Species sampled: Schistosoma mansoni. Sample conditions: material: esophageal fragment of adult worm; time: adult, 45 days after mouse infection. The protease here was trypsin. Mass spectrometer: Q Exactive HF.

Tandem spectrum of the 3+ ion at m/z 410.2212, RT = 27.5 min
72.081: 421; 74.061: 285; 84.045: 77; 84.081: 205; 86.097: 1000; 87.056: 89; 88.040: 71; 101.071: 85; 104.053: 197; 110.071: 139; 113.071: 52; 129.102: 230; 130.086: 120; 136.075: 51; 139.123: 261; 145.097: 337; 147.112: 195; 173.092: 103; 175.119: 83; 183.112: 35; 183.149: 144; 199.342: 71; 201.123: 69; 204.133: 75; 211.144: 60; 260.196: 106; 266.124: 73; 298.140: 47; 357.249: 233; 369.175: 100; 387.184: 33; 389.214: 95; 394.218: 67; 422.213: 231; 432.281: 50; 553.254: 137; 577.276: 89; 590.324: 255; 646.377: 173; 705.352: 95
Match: NDKGQDTLPIK [90%]
Mods: none | Molecular formula: C52H89N15O19 | Calculated monoisotopic mass: 1227.6459 Da | Error: -3.4 ppm | Explained intensity: 43% | Bonds covered: 3 of 10 | Neutral mass: 1227.642 Da | Residues the ladder does not order: N1-L8
Interpreted peaks:
m/z 74.061: y1++
m/z 84.045: immonium Q-NH3
m/z 84.081: immonium K-NH3
m/z 86.097: immonium L/I
m/z 87.056: a1
m/z 88.040: immonium D
m/z 101.071: immonium Q
m/z 129.102: y1-H2O
m/z 130.086: y1-NH3
m/z 147.112: y1
m/z 260.196: y2
m/z 357.249: y3